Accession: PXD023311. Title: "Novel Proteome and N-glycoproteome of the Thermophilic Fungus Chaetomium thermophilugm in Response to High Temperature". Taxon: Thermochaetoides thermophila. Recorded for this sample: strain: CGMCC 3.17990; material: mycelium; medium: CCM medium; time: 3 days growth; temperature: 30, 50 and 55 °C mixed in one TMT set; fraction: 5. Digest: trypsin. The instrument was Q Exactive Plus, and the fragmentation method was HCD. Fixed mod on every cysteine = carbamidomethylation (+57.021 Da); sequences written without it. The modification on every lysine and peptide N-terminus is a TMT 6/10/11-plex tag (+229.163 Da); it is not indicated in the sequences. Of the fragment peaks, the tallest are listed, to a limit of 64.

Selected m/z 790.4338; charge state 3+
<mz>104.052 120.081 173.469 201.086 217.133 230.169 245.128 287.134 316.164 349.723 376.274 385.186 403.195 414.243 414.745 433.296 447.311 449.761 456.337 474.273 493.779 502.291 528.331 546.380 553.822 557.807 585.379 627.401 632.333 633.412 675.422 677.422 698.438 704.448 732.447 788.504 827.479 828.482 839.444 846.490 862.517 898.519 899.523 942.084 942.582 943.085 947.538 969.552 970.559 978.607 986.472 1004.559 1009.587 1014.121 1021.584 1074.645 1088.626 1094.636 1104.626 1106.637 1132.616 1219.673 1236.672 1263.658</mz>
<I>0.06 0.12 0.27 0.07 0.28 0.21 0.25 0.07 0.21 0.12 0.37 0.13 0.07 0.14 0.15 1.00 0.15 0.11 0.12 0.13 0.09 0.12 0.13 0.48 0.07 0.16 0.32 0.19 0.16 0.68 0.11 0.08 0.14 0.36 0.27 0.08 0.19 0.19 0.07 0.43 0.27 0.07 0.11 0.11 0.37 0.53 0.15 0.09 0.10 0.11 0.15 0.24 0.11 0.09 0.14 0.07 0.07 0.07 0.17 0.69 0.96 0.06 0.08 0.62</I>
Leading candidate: LLEFNTGQMPFASASIGK 0.99
Modifications: only the fixed ones
Molecular formula: C102[13C]8H175N23[15N]2O30S
Backbone bonds with an ion: 15 of 17
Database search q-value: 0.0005
Protein: glycine--tRNA ligase (CTHT_0023340, G0S4S3)
Protein positions: 233-250
Precursor neutral mass: 2368.280 Da
Stretches of unproven order: L1-L2, A12-S13
Matched peaks: imm M = 104.052, imm F = 120.081, int PF-CO = 217.133, whole tag = 230.169, int PF = 245.128, int TGQ = 287.134, int PFA = 316.164, y1+ = 376.274, int PFAS = 403.195, y2+ = 433.296, b2+ = 456.337, y3+ = 546.380, y9++ = 553.822, b3+ = 585.379, y4+ = 633.412, y5+ = 704.448, b4+ = 732.447, b5-H2O+ = 828.482, b5+ = 846.490, y7+ = 862.517, b6+ = 947.538, b7+ = 1004.559, y8+ = 1009.587, y9-H2O+ = 1088.626, a8+ = 1104.626, y9+ = 1106.637, b8+ = 1132.616, y10-H2O+ = 1219.673, b9+ = 1263.658
Likely co-fragmented peptide: GLQVAEAACAAPELLKGEVLEVAK, 4+, precursor 789.21. Ions: y2+ = 447.311, b3+ = 528.331, b4+ = 627.401, y4+ = 675.422, b5+ = 698.438, y5+ = 788.504, b6+ = 827.479, b7+ = 898.519, b8+ = 969.552